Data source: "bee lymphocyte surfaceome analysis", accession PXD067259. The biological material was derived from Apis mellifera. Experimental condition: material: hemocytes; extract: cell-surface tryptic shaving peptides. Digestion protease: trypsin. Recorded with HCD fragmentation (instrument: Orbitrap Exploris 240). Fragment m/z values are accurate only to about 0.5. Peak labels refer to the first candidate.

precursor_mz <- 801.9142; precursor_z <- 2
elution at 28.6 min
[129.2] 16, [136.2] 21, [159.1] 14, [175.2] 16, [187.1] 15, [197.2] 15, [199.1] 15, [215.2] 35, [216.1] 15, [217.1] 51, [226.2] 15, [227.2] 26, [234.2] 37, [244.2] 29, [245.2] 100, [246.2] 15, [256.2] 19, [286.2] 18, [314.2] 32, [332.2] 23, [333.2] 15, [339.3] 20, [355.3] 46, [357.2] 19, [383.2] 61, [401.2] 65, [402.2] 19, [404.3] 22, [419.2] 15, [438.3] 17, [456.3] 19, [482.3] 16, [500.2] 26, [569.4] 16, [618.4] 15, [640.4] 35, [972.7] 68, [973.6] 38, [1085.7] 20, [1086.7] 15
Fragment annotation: 129.2 is y1-H2O; 217.1 is a2; 227.2 is b2-H2O; 234.2 is y2; 245.2 is b2; 314.2 is b3-H2O; 332.2 is b3; 401.2 is b4-H2O; 402.2 is b4-H2O iso1; 404.3 is y4; 419.2 is b4; 438.3 is y8^2+; 500.2 is b5-H2O; 618.4 is y6; 972.7 is y9; 973.6 is y9 iso1; 1085.7 is y10; 1086.7 is y10 iso1
Candidate peptides:
  DESSVLPEQTLAVSK (prob. 99%)
Elemental formula: C68H115N17O27 | Precursor mass error: -0.6 ppm | Explained intensity: 55% | Backbone bonds with an ion: 9 of 14 | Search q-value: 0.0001 | Protein: Uncharacterized protein LOC552024 (LOC552024, A0A7M7R8F5) | Species: Apis mellifera | Order taken from the database: D1-E2, E8-Q9, T10-L11, A12-V13, S14-K15